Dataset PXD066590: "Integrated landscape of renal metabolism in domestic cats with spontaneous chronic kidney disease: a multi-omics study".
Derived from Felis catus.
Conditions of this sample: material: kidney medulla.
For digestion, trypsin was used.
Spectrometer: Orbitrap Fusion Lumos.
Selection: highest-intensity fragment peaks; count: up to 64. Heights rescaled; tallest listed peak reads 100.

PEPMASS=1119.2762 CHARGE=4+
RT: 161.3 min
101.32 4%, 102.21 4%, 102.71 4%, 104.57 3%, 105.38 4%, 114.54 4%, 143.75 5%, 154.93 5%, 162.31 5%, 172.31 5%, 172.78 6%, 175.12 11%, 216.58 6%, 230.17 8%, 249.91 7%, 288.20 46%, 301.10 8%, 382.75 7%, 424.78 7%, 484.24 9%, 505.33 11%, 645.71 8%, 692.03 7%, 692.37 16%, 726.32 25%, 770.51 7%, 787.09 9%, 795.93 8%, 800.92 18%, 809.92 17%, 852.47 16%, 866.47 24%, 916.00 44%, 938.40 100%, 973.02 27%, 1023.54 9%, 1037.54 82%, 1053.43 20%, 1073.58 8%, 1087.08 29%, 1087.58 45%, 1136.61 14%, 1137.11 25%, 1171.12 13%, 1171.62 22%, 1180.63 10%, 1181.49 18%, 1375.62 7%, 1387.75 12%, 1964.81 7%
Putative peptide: (tmt)-KFPSSTFEQISHLVNEVVSLTEAC(cam)C(cam)AEGADPDC(cam)YDLR [probable, 85%] / K(tmt)FPSSTFEQISHLVNEVVSLTEAC(cam)C(cam)AEGADPDC(cam)YDLR [unlikely, 5%]
Same sequence; the site is what is uncertain.
Modifications: a TMT 6/10/11-plex tag on the N-terminus, carbamidomethylation on C24, carbamidomethylation on C25 and carbamidomethylation on C33; Calculated monoisotopic mass: 4473.0766 Da; Cleavages seen: 15 of 36; Protein: Vitamin D-binding protein (GC, A0ABI7XRM3); Residues: 51-87; Species: Felis catus; Observed mass: 4473.076 Da
Assigned peaks under the best match: 938.40 (y7), 1037.54 (b16(2+)), 288.20 (y2), 1087.58 (b17(2+) isotope), 916.00 (b14(2+)), 1087.08 (b17(2+)), 973.02 (b15(2+)), 726.32 (y5), 1137.11 (b18(2+) isotope), 866.47 (b13(2+)), 1171.62 (b19-NH3(2+)), 1053.43 (y8), 1181.49 (y10), 800.92 (b12-H2O(2+)), 809.92 (b12(2+)), 692.37 (b16(3+) isotope), 1136.61 (b18(2+)), 1171.12 (b19-H2O(2+)), 175.12 (y1), 505.33 (b2), 787.09 (b19(3+)), 230.17 (cleaved tag), 692.03 (b16(3+))